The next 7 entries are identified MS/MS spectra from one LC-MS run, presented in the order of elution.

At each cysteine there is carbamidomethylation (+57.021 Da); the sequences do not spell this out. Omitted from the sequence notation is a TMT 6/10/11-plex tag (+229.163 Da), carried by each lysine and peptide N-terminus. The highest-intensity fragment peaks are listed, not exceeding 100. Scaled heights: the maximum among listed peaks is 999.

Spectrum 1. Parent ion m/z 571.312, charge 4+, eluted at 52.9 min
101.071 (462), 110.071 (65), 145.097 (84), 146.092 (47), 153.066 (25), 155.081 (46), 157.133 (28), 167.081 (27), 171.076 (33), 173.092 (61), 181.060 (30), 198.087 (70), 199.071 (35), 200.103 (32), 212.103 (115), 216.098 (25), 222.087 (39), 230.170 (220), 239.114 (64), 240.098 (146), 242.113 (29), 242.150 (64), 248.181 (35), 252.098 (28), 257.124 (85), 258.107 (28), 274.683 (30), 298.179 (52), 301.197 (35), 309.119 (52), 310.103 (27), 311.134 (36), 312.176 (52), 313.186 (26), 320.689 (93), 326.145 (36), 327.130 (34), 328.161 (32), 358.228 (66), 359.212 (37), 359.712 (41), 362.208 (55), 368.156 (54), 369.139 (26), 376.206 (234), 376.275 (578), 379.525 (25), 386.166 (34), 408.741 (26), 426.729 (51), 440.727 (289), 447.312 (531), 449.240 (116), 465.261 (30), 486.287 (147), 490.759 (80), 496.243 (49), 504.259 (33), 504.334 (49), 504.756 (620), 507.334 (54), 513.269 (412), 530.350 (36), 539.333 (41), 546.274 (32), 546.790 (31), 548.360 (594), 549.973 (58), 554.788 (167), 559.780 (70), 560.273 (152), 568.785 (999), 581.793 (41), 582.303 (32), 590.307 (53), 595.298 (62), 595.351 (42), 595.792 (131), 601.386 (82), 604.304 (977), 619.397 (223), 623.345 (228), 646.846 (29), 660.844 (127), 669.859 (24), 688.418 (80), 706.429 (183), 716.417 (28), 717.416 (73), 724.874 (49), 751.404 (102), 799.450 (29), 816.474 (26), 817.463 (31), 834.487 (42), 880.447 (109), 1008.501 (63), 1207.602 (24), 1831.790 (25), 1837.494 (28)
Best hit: QQHQEQQALQQSATAK (confident)
Protein: Early endosome antigen 1 (Eea1, Q8BL66)
Protein's organism: Mus musculus
Order not shown by the fragments: none
Identified fragments: b7++ at 568.79 | b8++ at 604.30 | b6++ at 504.76 | y3 at 548.36 | y1 at 376.28 | y2 at 447.31 | imm. Q at 101.07 | b5++ at 440.73 | b4++ at 376.21 | b3 at 623.35 | y4 at 619.40 | whole tag at 230.17 | y5 at 706.43 | b7-NH3++ at 560.27 | b2 at 486.29 | int(QE-H2O) at 240.10 | b8-NH3++ at 595.79 | b9++ at 660.84 | b5 at 880.45 | b4 at 751.40 | int(QQ) at 257.12 | int(AT-CO) at 145.10 | y4-H2O at 601.39 | y5-H2O at 688.42 | int(QS-H2O) at 198.09 | b7-H2O++ at 559.78 | b1 at 358.23 | imm. H at 110.07 | int(LQ) at 242.15 | b6 at 1008.50 | b8-H2O++ at 595.30 | int(AT) at 173.09 | int(QEQ-H2O) at 368.16 | b3++ at 312.18 | b6-NH3++ at 496.24 | b10++ at 724.87 | int(AT-H2O) at 155.08 | a3 at 595.35 | y6 at 834.49 | y3-H2O at 530.35 | y4-H2O++ at 301.20 | int(QEQ) at 386.17 | int(QA) at 200.10 | int(QQA) at 328.16 | y6-NH3 at 817.46 | y3++ at 274.68 | int(QE) at 258.11 | y6-H2O++ at 408.74 | int(QAL) at 313.19 | y6-H2O at 816.47 | int(QS) at 216.10 | b8 at 1207.60

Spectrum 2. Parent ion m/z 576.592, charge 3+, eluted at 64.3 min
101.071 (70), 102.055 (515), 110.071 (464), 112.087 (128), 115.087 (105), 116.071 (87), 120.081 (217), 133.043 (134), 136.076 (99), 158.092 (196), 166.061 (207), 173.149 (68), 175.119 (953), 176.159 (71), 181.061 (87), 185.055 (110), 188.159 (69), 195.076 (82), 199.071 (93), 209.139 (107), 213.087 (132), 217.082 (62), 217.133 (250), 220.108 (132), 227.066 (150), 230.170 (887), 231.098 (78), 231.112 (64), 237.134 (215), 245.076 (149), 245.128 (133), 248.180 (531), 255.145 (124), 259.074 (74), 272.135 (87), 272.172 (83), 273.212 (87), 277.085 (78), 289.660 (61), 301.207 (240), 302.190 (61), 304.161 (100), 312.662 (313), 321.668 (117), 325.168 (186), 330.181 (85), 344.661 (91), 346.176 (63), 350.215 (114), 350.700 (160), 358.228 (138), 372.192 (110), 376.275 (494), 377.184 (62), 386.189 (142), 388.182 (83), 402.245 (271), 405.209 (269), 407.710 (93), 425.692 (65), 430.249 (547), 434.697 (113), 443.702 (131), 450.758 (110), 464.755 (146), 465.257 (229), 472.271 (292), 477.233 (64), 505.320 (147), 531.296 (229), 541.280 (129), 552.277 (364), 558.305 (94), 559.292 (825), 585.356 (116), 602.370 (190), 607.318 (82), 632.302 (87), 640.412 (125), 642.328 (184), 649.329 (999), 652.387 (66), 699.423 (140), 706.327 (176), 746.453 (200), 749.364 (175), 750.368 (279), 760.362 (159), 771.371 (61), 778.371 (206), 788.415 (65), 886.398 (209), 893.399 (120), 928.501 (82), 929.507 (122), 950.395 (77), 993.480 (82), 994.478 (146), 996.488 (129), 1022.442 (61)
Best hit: AEEM[Oxidation]EDEPFTER (confident)
Protein: Thyroid hormone receptor-associated protein 3 (Thrap3, Q569Z6)
Protein's organism: Mus musculus
Order not shown by the fragments: none
Identified fragments: y5 at 649.33 | y1 at 175.12 | whole tag at 230.17 | b3 at 559.29 | b2 at 430.25 | imm. E at 102.06 | y4 at 552.28 | y3 at 405.21 | b1 at 301.21 | a3 at 531.30 | imm. F at 120.08 | b6-CH4SO at 886.40 | y6 at 778.37 | y1-NH3 at 158.09 | y5++ at 325.17 | b4-CH4SO at 642.33 | b4 at 706.33 | y6-H2O at 760.36 | b3-H2O at 541.28 | imm. R-NH3 at 112.09 | y7 at 893.40 | y2 at 304.16 | y5-NH3 at 632.30 | a1 at 273.21 | y3-NH3 at 388.18 | b6 at 950.40 | int(PFT) at 346.18 | b5-CH4SO at 771.37 | y8 at 1022.44

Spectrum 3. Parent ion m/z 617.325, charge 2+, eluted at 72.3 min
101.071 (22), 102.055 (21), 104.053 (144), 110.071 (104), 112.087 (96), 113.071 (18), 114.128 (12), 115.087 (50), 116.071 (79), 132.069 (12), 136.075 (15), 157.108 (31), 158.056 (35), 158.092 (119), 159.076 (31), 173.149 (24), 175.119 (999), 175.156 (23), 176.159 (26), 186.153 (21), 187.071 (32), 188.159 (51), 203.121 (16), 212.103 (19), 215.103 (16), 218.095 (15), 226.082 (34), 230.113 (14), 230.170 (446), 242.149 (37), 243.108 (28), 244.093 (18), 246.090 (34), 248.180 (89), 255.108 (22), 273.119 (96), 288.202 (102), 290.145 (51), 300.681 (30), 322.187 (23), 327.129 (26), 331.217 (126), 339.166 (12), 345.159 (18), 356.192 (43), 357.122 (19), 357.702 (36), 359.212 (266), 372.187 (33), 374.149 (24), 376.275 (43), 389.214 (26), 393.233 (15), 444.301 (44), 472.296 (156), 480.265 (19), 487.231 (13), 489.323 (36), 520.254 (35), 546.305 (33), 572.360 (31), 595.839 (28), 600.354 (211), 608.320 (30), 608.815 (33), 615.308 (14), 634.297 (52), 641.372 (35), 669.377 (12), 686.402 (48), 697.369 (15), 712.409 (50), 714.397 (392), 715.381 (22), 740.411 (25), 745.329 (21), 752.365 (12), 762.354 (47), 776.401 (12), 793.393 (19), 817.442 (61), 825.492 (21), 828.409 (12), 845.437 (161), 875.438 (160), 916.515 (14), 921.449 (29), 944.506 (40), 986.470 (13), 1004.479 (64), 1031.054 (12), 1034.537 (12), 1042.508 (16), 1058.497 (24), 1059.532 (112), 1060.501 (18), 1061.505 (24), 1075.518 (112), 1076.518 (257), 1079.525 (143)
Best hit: ELQNMVDR (confident)
Protein: FYVE and coiled-coil domain-containing protein 1 (Fyco1, Q8VDC1)
Protein's organism: Mus musculus
Order not shown by the fragments: none
Identified fragments: y1 at 175.12 | whole tag at 230.17 | b4 at 714.40 | b1 at 359.21 | b3 at 600.35 | b5 at 845.44 | y7 at 875.44 | b2 at 472.30 | imm. M at 104.05 | a1 at 331.22 | y1-NH3 at 158.09 | b7 at 1059.53 | y2-NH3 at 273.12 | imm. R-NH3 at 112.09 | a5 at 817.44 | y5 at 634.30 | y2 at 290.15 | a4 at 686.40 | y6 at 762.35 | a2 at 444.30 | int(LQN) at 356.19 | b6 at 944.51 | int(LQ) at 242.15 | y4 at 520.25 | int(NM) at 246.09 | y3-NH3 at 372.19 | precursor-NH3++ at 608.82 | y1-H2O at 157.11 | a3 at 572.36 | precursor-H2O++ at 608.32 | int(QN) at 243.11 | y3 at 389.21 | int(QNM) at 374.15 | imm. Q at 101.07 | imm. E at 102.06 | y6-NH3 at 745.33 | int(NMV) at 345.16 | b7-NH3 at 1042.51 | int(VD) at 215.10 | int(NM-CO) at 218.10 | b4-NH3 at 697.37 | a6 at 916.52 | int(LQNM) at 487.23 | b5-NH3 at 828.41

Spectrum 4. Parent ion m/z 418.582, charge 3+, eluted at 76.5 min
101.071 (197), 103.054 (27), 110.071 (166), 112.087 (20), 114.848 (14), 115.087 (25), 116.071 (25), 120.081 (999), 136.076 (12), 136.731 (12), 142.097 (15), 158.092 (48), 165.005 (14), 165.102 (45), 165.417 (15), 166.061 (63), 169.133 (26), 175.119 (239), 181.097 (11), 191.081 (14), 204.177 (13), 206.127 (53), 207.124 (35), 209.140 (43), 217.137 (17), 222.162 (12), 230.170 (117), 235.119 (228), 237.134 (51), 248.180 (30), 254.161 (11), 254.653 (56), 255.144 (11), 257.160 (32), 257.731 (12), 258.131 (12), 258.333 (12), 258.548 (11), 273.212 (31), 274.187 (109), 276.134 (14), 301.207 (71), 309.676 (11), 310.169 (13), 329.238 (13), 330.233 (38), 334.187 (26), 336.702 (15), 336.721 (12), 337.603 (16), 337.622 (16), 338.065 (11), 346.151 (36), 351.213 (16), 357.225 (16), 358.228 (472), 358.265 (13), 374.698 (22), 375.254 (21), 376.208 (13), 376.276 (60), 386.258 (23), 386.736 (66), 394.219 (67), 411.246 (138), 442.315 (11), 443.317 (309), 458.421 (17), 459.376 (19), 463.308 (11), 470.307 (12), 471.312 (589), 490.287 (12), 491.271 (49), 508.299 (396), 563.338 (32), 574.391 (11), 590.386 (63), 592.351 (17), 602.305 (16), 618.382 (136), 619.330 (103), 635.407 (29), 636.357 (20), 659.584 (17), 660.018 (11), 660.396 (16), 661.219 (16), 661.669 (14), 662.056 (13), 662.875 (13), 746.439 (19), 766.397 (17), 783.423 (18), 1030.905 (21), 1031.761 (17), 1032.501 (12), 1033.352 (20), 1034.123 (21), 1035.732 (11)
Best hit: AGIFQPHVR (confident)
Protein: Nuclear pore complex protein Nup155 (Nup155, Q99P88)
Protein's organism: Mus musculus
Order not shown by the fragments: none
Identified fragments: imm. F at 120.08 | b3 at 471.31 | b2 at 358.23 | y4 at 508.30 | a3 at 443.32 | y1 at 175.12 | int(PH) at 235.12 | imm. Q at 101.07 | imm. H at 110.07 | y3 at 411.25 | b4 at 618.38 | whole tag at 230.17 | y2 at 274.19 | y5-NH3 at 619.33 | b1 at 301.21 | y3-NH3 at 394.22 | a4 at 590.39 | y4++ at 254.65 | y3++ at 206.13 | int(HV) at 237.13 | y4-NH3 at 491.27 | y1-NH3 at 158.09 | int(HV-CO) at 209.14 | a2 at 330.23 | int(PH-CO) at 207.12 | y2-NH3 at 257.16 | a1 at 273.21 | int(PHV) at 334.19 | imm. R-NH3 at 112.09 | y5 at 636.36 | b5 at 746.44 | y6 at 783.42 | y6-NH3 at 766.40 | int(FQ) at 276.13 | y5-NH3++ at 310.17 | y4-H2O at 490.29

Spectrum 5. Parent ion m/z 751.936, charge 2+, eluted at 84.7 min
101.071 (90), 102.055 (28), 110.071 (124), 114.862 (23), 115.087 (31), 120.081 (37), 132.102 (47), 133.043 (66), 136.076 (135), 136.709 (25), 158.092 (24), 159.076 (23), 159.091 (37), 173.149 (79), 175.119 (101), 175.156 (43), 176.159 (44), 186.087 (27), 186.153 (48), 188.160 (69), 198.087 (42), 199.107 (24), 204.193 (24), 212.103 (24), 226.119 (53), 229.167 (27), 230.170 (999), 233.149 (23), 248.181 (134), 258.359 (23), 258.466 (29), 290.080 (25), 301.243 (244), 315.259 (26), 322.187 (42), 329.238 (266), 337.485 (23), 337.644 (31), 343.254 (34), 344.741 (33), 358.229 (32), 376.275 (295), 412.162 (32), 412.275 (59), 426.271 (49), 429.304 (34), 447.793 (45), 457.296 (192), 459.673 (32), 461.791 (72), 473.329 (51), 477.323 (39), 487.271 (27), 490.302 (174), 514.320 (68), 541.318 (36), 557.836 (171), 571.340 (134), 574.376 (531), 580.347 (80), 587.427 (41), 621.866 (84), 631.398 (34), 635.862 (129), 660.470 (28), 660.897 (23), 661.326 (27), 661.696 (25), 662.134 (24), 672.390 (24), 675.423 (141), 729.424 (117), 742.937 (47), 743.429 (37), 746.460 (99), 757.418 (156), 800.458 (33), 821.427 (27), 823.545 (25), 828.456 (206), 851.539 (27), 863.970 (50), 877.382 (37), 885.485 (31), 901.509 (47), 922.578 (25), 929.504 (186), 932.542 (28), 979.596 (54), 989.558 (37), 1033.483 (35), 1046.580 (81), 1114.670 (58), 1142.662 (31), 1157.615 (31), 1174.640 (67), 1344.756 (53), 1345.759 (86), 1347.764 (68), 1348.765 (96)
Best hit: VQGGWATPTK (probable)
Protein: Alpha-ketoglutarate-dependent dioxygenase alkB homolog 3 (Alkbh3, Q8K1E6)
Protein's organism: Mus musculus
Order not shown by the fragments: none
Identified fragments: whole tag at 230.17 | y3 at 574.38 | y1 at 376.28 | b1 at 329.24 | a1 at 301.24 | b6 at 828.46 | b2 at 457.30 | b7 at 929.50 | b5 at 757.42 | y4 at 675.42 | b4 at 571.34 | a5 at 729.42 | y5 at 746.46 | imm. Q at 101.07 | y8 at 1046.58 | b3 at 514.32 | y9 at 1174.64 | precursor-H2O++ at 742.94 | a7 at 901.51 | y2 at 477.32 | imm. W at 159.09 | y7 at 989.56 | precursor-NH3++ at 743.43 | a2 at 429.30 | a6 at 800.46 | y9-NH3 at 1157.62 | y6 at 932.54

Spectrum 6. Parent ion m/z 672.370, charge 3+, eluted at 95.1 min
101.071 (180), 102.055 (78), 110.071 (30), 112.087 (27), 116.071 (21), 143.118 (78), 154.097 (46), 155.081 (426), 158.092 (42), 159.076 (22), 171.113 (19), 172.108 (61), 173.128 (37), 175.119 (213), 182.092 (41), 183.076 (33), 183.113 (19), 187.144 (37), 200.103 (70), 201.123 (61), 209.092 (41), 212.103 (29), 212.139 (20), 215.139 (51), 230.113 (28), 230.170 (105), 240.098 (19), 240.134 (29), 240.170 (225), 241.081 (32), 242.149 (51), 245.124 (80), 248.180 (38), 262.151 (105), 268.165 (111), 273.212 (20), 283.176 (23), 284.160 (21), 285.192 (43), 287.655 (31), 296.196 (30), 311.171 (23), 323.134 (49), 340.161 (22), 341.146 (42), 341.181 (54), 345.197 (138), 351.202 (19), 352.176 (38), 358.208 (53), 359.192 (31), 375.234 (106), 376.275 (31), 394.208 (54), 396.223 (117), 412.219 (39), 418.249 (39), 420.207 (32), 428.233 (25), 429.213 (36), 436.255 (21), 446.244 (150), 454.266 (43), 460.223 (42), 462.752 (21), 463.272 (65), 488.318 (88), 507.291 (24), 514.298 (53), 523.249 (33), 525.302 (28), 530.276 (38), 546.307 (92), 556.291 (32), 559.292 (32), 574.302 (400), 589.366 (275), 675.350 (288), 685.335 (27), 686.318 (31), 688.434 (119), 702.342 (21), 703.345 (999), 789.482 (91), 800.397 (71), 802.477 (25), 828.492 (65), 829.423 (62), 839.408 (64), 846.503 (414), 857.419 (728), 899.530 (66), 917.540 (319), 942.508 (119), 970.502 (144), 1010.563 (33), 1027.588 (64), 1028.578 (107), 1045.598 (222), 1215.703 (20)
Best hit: DTQEPGIQAGTVTIISR (confident)
Protein: Nectin-2 (Nectin2, P32507)
Protein's organism: Mus musculus
Order not shown by the fragments: none
Identified fragments: b4 at 703.35 | b6 at 857.42 | int(PG) at 155.08 | y8 at 846.50 | b3 at 574.30 | y9 at 917.54 | a4 at 675.35 | y5 at 589.37 | y10 at 1045.60 | y1 at 175.12 | imm. Q at 101.07 | b2 at 446.24 | b7 at 970.50 | b1 at 345.20 | y6 at 688.43 | a7 at 942.51 | int(PGIQ) at 396.22 | int(PGI) at 268.17 | y10-NH3 at 1028.58 | y3 at 375.23 | y2 at 262.15 | whole tag at 230.17 | a3 at 546.31 | y7 at 789.48 | y4 at 488.32 | y2-NH3 at 245.12 | int(GI-CO) at 143.12 | imm. E at 102.06 | b5 at 800.40 | int(QA) at 200.10 | y9-H2O at 899.53 | y8-H2O at 828.49 | y10-H2O at 1027.59 | b6-H2O at 839.41 | a6 at 829.42 | int(TV) at 201.12 | int(QA-CO) at 172.11 | y3-NH3 at 358.21 | y10-H2O++ at 514.30 | int(IQ) at 242.15 | int(TI) at 215.14 | y1-NH3 at 158.09 | a2 at 418.25 | int(TI-CO) at 187.14 | int(TV-CO) at 173.13 | b3-H2O at 556.29 | b4-NH3 at 686.32 | int(GTVT) at 359.19 | int(TQ-H2O) at 212.10 | int(TQ) at 230.11 | imm. R-NH3 at 112.09 | b4-H2O at 685.34 | b2-H2O at 428.23 | int(GT) at 159.08 | y12 at 1215.70 | int(GI) at 171.11 | int(TV-H2O) at 183.11

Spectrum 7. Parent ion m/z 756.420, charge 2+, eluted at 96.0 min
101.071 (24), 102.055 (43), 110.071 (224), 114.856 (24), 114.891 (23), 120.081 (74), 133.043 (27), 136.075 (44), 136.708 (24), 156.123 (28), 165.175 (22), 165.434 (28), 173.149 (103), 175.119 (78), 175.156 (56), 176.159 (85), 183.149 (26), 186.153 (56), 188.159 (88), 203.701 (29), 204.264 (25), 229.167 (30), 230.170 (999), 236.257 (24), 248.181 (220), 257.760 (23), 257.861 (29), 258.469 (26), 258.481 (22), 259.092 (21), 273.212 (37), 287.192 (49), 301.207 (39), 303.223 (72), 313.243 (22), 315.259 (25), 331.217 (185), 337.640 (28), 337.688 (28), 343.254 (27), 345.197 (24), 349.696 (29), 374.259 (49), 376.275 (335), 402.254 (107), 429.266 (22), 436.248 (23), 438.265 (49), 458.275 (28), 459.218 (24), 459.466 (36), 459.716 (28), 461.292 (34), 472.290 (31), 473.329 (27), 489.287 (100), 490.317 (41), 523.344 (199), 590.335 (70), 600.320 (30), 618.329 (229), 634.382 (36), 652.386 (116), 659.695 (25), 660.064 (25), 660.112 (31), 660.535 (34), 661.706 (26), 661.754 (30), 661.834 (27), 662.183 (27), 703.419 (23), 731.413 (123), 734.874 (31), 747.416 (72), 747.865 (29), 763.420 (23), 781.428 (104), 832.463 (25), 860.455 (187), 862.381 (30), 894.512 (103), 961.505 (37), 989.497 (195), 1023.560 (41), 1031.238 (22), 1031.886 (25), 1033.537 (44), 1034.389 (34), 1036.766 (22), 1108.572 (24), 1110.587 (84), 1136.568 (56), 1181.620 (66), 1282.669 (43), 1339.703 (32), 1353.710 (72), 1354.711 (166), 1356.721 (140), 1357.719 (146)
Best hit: TASELEEFK (confident)
Protein: Tubby-related protein 4 (Tulp4, Q9JIL5)
Protein's organism: Mus musculus
Order not shown by the fragments: none
Identified fragments: whole tag at 230.17 | y1 at 376.28 | b4 at 618.33 | y2 at 523.34 | b7 at 989.50 | b6 at 860.46 | b1 at 331.22 | b5 at 731.41 | y3 at 652.39 | b2 at 402.25 | y4 at 781.43 | y5 at 894.51 | b3 at 489.29 | y7 at 1110.59 | imm. F at 120.08 | a1 at 303.22 | precursor-H2O++ at 747.42 | a4 at 590.34 | y8 at 1181.62 | b8 at 1136.57 | a2 at 374.26 | imm. E at 102.06 | y6 at 1023.56 | a7 at 961.51 | y3-H2O at 634.38 | a3 at 461.29 | b4-H2O at 600.32 | a6 at 832.46 | a8 at 1108.57 | a5 at 703.42 | y4-H2O at 763.42

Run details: Sampled organism(s): Mus musculus. Experimental condition: material: primary lung fibroblasts; tmt channels: control, hypoosmotic, hyperosmotic, low temperature, high temperature (duplicates) mixed in one run. The proteins were cleaved with trypsin. The measurements used Q Exactive as the mass spectrometer and HCD for fragmentation.